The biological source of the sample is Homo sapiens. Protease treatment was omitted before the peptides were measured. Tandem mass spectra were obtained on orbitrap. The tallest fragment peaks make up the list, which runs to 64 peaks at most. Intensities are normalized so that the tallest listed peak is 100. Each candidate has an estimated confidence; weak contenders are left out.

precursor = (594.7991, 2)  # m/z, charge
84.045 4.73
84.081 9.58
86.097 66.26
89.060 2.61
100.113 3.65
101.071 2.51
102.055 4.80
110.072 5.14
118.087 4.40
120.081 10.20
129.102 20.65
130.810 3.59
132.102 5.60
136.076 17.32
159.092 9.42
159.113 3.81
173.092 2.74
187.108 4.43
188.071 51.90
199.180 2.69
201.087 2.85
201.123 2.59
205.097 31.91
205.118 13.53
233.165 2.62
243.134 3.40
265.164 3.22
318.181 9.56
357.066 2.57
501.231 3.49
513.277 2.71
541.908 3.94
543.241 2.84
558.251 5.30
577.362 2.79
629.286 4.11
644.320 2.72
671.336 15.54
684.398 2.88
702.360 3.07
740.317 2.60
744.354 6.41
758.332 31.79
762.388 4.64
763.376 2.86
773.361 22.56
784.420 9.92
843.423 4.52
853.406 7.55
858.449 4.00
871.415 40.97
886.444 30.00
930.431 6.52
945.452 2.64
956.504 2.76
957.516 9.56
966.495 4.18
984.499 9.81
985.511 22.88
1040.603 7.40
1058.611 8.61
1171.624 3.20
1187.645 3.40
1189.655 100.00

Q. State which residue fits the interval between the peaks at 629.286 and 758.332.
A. Difference 129.046, in line with glutamate (E) (residue mass 129.043).

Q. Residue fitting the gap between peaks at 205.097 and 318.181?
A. The match is leucine or isoleucine (L/I): gap 113.084, residue mass 113.084.

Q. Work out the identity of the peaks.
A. 205.097 y1 +W | 318.181 y2 +I | 201.087 b2 +AE | 501.231 b5 +KGD | 558.251 b6 +G | 629.286 b7 +A | 758.332 b8 +E | 871.415 b9 +L | 984.499 b10 +I | 740.317 b8-H2O | 853.406 b9-H2O | 966.495 b10-H2O | 173.092 a2 | 843.423 a9 | 956.504 a10 | 84.045 imm(E-H2O) | 84.081 imm(K-NH3) | 86.097 imm(L/I) | 102.055 imm(E) | 159.092 imm(W)

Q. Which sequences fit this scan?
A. AEKGDGAELIW
Estimated confidence: 99%
Alternatives: nothing close

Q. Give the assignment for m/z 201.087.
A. The peak at m/z 201.087 is b2: the first 2 residues (AE), charge 1+.